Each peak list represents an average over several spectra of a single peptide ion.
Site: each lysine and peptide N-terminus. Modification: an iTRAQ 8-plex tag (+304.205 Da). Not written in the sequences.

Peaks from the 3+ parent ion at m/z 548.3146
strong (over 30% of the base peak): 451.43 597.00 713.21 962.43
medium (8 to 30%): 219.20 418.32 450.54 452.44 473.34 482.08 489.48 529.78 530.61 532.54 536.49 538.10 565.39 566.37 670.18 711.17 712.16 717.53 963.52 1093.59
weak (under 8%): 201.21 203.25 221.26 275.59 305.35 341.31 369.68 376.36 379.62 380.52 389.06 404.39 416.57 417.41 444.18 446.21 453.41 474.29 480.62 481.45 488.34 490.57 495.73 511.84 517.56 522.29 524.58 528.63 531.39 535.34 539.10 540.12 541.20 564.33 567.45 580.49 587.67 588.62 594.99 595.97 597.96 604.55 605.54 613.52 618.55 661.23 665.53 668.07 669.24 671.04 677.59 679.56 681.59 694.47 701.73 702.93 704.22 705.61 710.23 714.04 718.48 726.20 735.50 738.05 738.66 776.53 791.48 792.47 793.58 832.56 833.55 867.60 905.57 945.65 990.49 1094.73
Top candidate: AIDTAEGMVK
How sure: 0.99
Mods: only the fixed ones
Elemental formula: C57[13C]14H123N17[15N]2O22S
Cleavages seen: 9 of 9
Explained peaks: 376.36: b1+, 451.43: y1+, 452.44: y1+ isotope, 482.08: b7++, 489.48: b2+, 490.57: b2+ isotope, 532.54: y2-H2O+, 597.00: b9++, 604.55: b3+, 681.59: y3+, 705.61: b4+, 776.53: b5+, 867.60: y5+, 905.57: b6+, 962.43: b7+, 963.52: b7+ isotope, 1093.59: b8+, 1094.73: b8+ isotope

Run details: Sampled organism(s): Arabidopsis thaliana. The technique used to fragment the peptides was CID. Low-resolution MS/MS; allow 0.5 m/z on fragment masses.